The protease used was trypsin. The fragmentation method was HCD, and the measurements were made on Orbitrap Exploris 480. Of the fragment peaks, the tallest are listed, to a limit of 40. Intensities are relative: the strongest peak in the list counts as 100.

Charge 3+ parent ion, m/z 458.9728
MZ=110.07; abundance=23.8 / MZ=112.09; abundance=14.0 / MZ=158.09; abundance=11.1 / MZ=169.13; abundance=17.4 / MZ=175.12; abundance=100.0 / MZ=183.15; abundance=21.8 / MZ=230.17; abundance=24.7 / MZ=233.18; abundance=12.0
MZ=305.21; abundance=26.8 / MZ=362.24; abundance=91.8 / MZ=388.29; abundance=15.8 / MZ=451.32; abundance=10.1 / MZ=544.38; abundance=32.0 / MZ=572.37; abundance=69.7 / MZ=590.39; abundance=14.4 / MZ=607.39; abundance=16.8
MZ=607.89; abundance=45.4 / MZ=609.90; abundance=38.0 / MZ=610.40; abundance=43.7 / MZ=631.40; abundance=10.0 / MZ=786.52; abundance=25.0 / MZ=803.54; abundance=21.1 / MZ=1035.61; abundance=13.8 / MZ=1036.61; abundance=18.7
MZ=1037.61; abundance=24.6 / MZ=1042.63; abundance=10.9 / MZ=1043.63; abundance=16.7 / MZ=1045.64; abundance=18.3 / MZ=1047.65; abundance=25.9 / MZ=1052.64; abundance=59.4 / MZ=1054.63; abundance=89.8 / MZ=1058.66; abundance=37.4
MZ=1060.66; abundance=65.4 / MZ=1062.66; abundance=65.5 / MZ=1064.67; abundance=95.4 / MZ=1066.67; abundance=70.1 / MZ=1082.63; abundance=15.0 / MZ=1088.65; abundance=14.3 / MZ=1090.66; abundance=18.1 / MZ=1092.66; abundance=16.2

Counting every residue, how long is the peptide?
The peptide is 7 residues long.

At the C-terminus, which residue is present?
It is arginine (R).

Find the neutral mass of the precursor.
Take the m/z, subtract 1.00728, multiply what remains by 3, and you get 1373.897 Da.

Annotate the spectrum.
175.12 is y1, 803.54 is y4, 362.24 is b1, 572.37 is b3, 158.09 is y1-17, 590.39 is y2-17, 786.52 is y4-17, 544.38 is a3, 112.09 is imm(R-17), 305.21 is whole tag

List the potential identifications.
(+304.21)-GPLPVK(+304.21)R
Confidence: probable
Runners-up: none